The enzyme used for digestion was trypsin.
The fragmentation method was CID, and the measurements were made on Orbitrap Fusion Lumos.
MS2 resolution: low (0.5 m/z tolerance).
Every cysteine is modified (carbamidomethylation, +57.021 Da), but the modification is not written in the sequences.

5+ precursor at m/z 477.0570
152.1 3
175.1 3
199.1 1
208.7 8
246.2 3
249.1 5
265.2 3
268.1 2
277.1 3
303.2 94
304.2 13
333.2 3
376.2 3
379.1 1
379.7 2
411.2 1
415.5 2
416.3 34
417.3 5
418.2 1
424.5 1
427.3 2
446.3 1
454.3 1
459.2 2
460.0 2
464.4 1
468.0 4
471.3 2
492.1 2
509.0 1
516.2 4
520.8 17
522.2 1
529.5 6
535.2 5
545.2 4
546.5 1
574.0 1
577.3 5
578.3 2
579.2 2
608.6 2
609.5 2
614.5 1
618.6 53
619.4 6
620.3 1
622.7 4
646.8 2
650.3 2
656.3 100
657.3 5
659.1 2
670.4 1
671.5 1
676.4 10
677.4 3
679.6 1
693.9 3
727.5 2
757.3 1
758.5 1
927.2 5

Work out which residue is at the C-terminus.
The residue is arginine (R).

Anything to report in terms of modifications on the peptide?
None to report.

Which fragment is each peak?
152.1	y(3)^2
175.1	y(1)
208.7	y(4)^2
246.2	y(2)
265.2	y(5)^2
303.2	y(3)
416.3	y(4)
417.3	y(4) isotope
529.5	y(5)
618.6	b(16)^3
656.3	b(17)^3
927.2	b(16)^2

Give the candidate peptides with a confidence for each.
  LGCHRPIFVGDRLDTDILGAR: 0.99

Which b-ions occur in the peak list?
b16 and b17.

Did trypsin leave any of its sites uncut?
n = 1; after R12.

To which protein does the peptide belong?
Hydrolase (H641_02568, U1F194), residues 203 to 223 (other genes whose proteins hold it: 1).

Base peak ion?
The peak at m/z 656.3 is assigned to b(17)^3, which represents the first 17 residues (LGCHRPIFVGDRLDTDI), charge 3+.